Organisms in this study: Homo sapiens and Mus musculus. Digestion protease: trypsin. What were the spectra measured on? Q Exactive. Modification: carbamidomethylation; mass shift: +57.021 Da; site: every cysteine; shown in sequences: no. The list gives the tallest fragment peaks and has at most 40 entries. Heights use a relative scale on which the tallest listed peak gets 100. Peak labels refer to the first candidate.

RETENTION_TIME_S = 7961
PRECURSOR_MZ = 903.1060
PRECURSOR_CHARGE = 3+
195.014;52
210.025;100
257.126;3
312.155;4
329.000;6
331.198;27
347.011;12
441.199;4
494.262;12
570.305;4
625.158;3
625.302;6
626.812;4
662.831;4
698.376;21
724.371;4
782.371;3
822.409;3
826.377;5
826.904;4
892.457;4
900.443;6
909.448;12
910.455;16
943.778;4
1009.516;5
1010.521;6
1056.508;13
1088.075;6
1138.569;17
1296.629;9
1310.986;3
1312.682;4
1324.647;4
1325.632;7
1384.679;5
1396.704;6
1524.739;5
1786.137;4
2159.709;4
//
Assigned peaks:
y3 +PSK: 331.198
y4 +Y: 494.262
y5 +M: 625.302
y6 +V: 724.371
y9 +GGA: 909.448
y10 +F: 1056.508
b5: 698.376
b7 +PD: 910.455
b8 +V: 1009.516
b9 +E: 1138.569
b10 +W: 1324.647
b10++: 662.831
internal PDV: 312.155
internal PDVE: 441.199
b8 M+1: 1010.521
ID: VRQWQPDVEWAQQFGGAVMYPSK (confidence 99%)
Modified residues: none; Formula: C124H179N33O34S; Calculated monoisotopic mass: 2706.3013 Da; Intensity explained: 37%; Backbone bonds with an ion: 11 of 22; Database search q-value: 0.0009; Precursor neutral mass: 2706.296 Da; Peptide ends: one end was not made by the enzyme